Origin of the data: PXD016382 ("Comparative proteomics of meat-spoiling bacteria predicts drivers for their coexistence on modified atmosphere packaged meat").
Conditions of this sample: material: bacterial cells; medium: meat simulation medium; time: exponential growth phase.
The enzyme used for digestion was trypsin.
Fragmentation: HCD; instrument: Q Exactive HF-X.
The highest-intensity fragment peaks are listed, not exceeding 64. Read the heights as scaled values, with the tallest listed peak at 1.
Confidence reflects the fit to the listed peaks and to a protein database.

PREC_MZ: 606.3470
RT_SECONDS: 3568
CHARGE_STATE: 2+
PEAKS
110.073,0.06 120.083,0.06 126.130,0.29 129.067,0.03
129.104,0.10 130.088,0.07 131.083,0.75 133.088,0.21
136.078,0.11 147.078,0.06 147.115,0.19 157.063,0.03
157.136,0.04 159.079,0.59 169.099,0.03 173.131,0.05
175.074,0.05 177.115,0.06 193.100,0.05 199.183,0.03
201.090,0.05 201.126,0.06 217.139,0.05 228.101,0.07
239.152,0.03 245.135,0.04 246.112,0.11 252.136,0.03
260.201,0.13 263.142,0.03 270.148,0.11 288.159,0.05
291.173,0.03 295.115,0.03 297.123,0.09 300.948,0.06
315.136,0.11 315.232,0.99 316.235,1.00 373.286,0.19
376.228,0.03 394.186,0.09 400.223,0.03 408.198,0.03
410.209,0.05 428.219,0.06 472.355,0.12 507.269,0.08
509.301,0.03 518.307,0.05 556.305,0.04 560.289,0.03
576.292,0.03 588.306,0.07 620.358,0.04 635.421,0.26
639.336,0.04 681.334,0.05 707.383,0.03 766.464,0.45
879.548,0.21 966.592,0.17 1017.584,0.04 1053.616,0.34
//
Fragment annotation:
131.083,a2
159.079,b2
766.464,y6
1053.616,y9
635.421,y5
879.548,y7
373.286,y3
147.115,y1
260.201,y2
472.355,y4
315.136,b4-H2O
136.078,immonium Y
270.148,SSL-H2O internal
246.112,b3
129.104,y1-H2O
394.186,MYV internal
507.269,LMYV internal
130.088,y1-NH3
228.101,b3-H2O
201.126,SL internal
428.219,b5-H2O
147.078,SS-CO internal
518.307,y9-H2O^2+
288.159,SSL internal
175.074,SS internal
173.131,SL-CO internal
217.139,LM-CO internal
245.135,LM internal
376.228,YVL internal
295.115,MY internal
157.063,SS-H2O internal
408.198,LMY internal
263.142,YV internal
Likeliest peptide: SASSLMYVLLK
Estimated confidence: 99%
Modifications: none
Monoisotopic mass: 1210.6631 Da
Explained intensity: 55%
Bonds covered: 9 of 10
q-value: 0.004
Specificity: one end was not made by the enzyme